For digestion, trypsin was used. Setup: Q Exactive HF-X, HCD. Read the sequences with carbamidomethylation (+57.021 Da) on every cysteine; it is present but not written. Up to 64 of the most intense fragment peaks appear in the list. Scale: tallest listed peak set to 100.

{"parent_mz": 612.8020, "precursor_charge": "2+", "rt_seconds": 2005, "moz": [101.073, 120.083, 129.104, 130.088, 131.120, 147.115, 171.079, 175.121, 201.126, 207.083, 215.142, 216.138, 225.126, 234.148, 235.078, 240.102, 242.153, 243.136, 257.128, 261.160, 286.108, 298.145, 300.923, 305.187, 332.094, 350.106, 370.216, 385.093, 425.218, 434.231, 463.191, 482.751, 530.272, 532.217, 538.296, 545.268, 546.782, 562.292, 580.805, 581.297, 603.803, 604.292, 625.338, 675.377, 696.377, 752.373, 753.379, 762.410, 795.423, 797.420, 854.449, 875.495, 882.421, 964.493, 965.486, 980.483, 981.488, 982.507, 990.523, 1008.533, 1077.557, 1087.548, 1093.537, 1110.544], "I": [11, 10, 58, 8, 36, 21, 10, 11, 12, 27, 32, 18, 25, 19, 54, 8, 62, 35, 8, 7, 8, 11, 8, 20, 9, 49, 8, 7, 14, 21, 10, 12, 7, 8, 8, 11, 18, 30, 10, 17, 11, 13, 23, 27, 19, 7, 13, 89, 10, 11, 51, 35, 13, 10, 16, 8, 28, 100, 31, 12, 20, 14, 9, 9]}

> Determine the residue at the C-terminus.
Lysine (K).

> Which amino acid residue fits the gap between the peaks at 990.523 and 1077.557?
Gap 87.034: serine (S), residue mass 87.032.

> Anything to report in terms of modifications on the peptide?
Yes, specifically oxidation on M1.

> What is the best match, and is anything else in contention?
M[Oxidation]SDLSIQEASK
Assignment confidence: very high

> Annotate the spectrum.
147.115 is y(1); 234.148 is y(2); 305.187 is y(3); 434.231 is y(4); 562.292 is y(5); 675.377 is y(6); 762.410 is y(7); 875.495 is y(8); 990.523 is y(9); 1077.557 is y(10); 235.078 is b(2); 350.106 is b(3); 463.191 is b(4); 129.104 is y(1)-H2O; 130.088 is y(1)-NH3; 216.138 is y(2)-H2O; 545.268 is y(5)-NH3; 530.272 is y(10)-H2O^2+; 171.079 is b(2)-CH4SO; 286.108 is b(3)-CH4SO; 332.094 is b(3)-H2O; 532.217 is b(5)-H2O; 207.083 is a(2); 580.805 is precursor-CH4SO^2+; 604.292 is precursor-NH3^2+; 101.073 is Imm-Q

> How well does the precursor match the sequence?
The computed m/z is 612.7925; the error is therefore +15.6 ppm.